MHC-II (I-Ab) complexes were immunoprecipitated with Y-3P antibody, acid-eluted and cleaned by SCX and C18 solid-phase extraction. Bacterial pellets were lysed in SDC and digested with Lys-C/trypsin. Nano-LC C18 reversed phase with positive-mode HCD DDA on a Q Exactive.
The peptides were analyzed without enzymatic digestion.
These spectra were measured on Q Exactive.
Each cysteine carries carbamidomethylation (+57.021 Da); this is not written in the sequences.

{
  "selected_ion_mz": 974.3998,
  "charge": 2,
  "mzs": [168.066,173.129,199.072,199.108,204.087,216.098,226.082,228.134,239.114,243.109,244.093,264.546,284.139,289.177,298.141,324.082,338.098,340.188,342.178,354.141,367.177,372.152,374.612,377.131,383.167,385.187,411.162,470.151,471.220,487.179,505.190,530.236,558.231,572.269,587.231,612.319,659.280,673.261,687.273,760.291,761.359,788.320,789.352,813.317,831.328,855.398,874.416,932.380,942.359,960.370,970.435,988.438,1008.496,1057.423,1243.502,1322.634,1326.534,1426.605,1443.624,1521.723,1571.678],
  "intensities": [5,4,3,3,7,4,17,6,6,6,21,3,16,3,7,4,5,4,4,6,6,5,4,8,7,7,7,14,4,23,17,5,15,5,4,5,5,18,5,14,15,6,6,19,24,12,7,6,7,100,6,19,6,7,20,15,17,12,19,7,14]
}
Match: GDTHFDSAEPWTVQNED
How sure: high, 99%
Modifications: none; Molecular formula: C83H114N22O33; Calculated monoisotopic mass: 1946.7919 Da; Explained intensity: 76%; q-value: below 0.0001; Protein match: Matrix metalloproteinase-14 (Mmp14, P53690); Residues: 211-227; Protein's organism: Mus musculus; Precursor neutral mass: 1946.785 Da
Interpreted peaks: 377.13 (y3 +NED), 505.19 (y4 +Q), 988.44 (y8), 411.16 (b4), 558.23 (b5 +F), 673.26 (b6 +D), 760.29 (b7 +S), 831.33 (b8 +A), 960.37 (b9 +E), 1057.42 (b10 +P), 1243.50 (b11 +W), 1443.62 (b13 +TV), 1571.68 (b14 +Q), 487.18 (y4-H2O), 587.23 (y5-NH3), 970.44 (y8-H2O), 813.32 (b8-H2O), 942.36 (b9-H2O), 1326.53 (b12-H2O), 383.17 (a4), 530.24 (a5), 932.38 (a9), 216.10 (int. NE-CO), 226.08 (int. NE-H2O), 228.13 (int. VQ), 239.11 (int. TH), 243.11 (int. QN), 244.09 (int. NE), 284.14 (int. PW), 298.14 (int. AEP), 342.18 (int. VQN), 354.14 (int. DTH), 367.18 (int. PWT-H2O), 372.15 (int. QNE), 385.19 (int. PWT), 471.22 (int. VQNE), 612.32 (int. PWTVQ)